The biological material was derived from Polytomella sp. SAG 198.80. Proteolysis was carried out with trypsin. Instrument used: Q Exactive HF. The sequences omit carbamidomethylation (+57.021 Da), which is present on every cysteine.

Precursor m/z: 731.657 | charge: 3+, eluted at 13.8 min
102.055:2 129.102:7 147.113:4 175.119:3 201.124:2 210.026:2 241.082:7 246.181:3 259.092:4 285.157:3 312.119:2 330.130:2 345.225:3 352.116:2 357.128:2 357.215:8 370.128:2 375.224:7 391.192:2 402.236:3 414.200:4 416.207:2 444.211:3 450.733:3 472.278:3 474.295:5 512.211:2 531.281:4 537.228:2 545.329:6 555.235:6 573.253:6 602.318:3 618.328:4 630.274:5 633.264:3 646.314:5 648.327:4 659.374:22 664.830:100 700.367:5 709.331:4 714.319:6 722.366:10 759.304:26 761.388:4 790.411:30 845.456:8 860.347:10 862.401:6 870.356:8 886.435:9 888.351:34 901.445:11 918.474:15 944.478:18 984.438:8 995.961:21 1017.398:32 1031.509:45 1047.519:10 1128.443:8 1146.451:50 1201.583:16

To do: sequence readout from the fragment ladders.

For the precursor at m/z 731.657 in charge state 3+, the neutral mass is 2191.949 Da.

The y series goes from the C-terminus, and its starting value is water plus a proton (19.018):
y1 147.113: +128.095 = K
y2 246.181: +99.068 = V
y3 375.224: +129.043 = E
y4 474.295: +99.071 = V
y5 545.329: +71.034 = A
y6 659.374: +114.045 = N
y7 790.411: +131.037 = M
y8 918.474: +128.063 = Q
y9 1047.519: +129.045 = E
Final y -> MH+: 1145.44 = an unassigned stretch

Stepping through the b ions from the N-terminus, beginning from a proton (1.007):
b? 444.211: +443.204 = an unassigned stretch
b? 573.253: +129.042 = E
b? 630.274: +57.021 = G
b? 759.304: +129.030 = E
b? 888.351: +129.047 = E
b? 1017.398: +129.047 = E
b? 1146.451: +129.053 = E

From these steps alone: [443.204 Da]EGEEEEEQMNAVEVK.

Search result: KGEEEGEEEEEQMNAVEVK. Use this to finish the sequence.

- KGEE: calculated 443.202, observed 443.204
Its calculated mass is 2191.943 Da, and the precursor gives 2191.949.

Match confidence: 0.99
Fragment ions:
102.055  Imm-E
129.102  y1-H2O
147.113  y1
241.082  internal EE-H2O
246.181  y2
259.092  internal EE
285.157  internal NAV
357.215  y3-H2O
375.224  y3
414.200  internal NAVE
444.211  b4
450.733  y8-H2O 2+
474.295  y4
545.329  y5
555.235  b5-H2O
573.253  b5
630.274  b6
659.374  y6
759.304  b7
790.411  y7
860.347  b15 2+
870.356  b8-H2O
888.351  b8
901.445  y8-NH3
918.474  y8
1017.398  b9
1047.519  y9
1128.443  b10-H2O
1146.451  b10